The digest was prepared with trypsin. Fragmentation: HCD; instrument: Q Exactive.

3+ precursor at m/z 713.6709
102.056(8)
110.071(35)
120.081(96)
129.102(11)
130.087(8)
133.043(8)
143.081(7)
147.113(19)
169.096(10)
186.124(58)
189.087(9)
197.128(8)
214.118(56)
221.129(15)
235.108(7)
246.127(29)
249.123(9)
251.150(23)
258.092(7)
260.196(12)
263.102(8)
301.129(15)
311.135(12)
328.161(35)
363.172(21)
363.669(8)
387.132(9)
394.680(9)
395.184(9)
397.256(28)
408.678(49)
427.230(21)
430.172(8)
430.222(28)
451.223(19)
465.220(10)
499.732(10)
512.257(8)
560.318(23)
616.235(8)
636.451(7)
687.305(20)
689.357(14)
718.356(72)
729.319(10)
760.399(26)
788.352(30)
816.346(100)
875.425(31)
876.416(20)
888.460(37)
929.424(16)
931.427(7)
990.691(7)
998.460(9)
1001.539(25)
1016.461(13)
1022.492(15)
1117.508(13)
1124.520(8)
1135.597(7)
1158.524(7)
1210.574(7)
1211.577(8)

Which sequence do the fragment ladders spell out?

Precursor m/z 713.6709, charge 3+, neutral mass 2137.991 Da.

y-ion ladder, read starting at the C-terminus, from H2O plus a proton (19.018):
y1 147.113: +128.095 = K
y2 260.196: +113.083 = L/I
y3 397.256: +137.060 = H
y4 560.318: +163.062 = Y
y5 689.357: +129.039 = E
y6 760.399: +71.042 = A
y7 875.425: +115.026 = D
y8 1022.492: +147.067 = F
y10 1210.574: +188.082 = a gap that fits S + T (order open)
From the last y ion up to MH+: 928.42 = a gap, left open

In the b series, reading runs from the N-terminus and begins at a proton (1.007):
b ion 430.222: +429.215 = a gap, left open
b ion 687.305: +257.083 = a gap that fits C(+57.02) + P, or E + Q (order open)
b ion 816.346: +129.041 = E
b ion 929.424: +113.078 = L/I
b ion 1016.461: +87.037 = S
b ion 1117.508: +101.047 = T

Together the steps give {429.215}{257.083}ELSTFDAEYHLK, with each open stretch written as its mass. Leu and Ile weigh the same, so both are written L.

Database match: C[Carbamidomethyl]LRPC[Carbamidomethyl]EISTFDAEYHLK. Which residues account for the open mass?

429.215 = C[Carbamidomethyl]LR (calculated 429.216)
257.083 = PC[Carbamidomethyl] (calculated 257.083)
Whole peptide: calculated 2137.992 Da, measured 2137.991.

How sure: 99%
What each peak is:
ion	m/z
imm E	102.056
imm H	110.071
imm F	120.081
y1-H2O+	129.102
y1-NH3+	130.087
a1+	133.043
y1+	147.113
int. ST	189.087
int. TF-CO	221.129
int. FD-CO	235.108
a2+	246.127
int. TF	249.123
int. HL	251.150
int. PC[Carbamidomethyl]	258.092
y2+	260.196
int. FD	263.102
int. YH	301.129
int. PC[Carbamidomethyl]E	387.132
y3+	397.256
b6++	408.678
int. EYH	430.172
b3+	430.222
b7++	465.220
b8-H2O++	499.732
y4+	560.318
b5+	687.305
y5+	689.357
y6+	760.399
a6+	788.352
b6+	816.346
y7+	875.425
b7+	929.424
b8-H2O+	998.460
b8+	1016.461
y8+	1022.492
b9+	1117.508
y10+	1210.574
y10+ iso1	1211.577
Probable co-eluting peptide: NVNVIGIPQNTMK [z=2] - b2+ 214.118, b3+ 328.161, b4+ 427.230, y6+ 718.356, y8+ 888.460, y9+ 1001.539